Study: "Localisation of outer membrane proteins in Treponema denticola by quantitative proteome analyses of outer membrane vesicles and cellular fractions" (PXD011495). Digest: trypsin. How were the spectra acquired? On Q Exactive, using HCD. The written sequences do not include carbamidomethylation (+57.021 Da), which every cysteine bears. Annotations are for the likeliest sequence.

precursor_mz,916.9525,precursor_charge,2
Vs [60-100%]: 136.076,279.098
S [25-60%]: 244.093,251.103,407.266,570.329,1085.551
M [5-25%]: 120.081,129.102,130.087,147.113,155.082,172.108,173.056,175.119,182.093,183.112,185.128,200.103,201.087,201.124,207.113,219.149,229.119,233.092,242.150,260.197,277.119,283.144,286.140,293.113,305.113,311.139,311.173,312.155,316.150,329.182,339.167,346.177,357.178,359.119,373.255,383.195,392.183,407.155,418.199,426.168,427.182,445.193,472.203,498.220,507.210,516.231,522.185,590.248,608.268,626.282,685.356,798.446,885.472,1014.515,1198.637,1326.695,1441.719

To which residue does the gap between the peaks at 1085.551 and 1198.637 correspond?
Observed difference: 113.086. Matching residue: leucine or isoleucine (L/I). Residue mass: 113.084.

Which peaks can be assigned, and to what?
147.113 (y1 +K); 260.197 (y2 +L); 407.266 (y3 +F); 570.329 (y4 +Y); 685.356 (y5 +D); 798.446 (y6 +L); 885.472 (y7 +S); 1014.515 (y8 +E); 1085.551 (y9 +A); 1198.637 (y10 +L); 1326.695 (y12 +GA); 1441.719 (y13 +D); 279.098 (b2 +YD); 392.183 (b3 +L); 507.210 (b4 +D); 129.102 (y1-H2O); 130.087 (y1-NH3); 251.103 (a2); 173.056 (int DG); 183.112 (int SL-H2O); 185.128 (int AL); 201.087 (int AE); 201.124 (int SL); 229.119 (int DL); 242.150 (int GAL); 244.093 (int DGA); 283.144 (int YF-CO); 286.140 (int LDG); 311.139 (int YF); 316.150 (int SLD); 357.178 (int LDGA); 426.168 (int DYF); 445.193 (int ESLD); 120.081 (imm. F); 136.076 (imm. Y)

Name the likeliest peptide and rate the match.
YDLDGALAESLDYFLK
Estimated confidence: high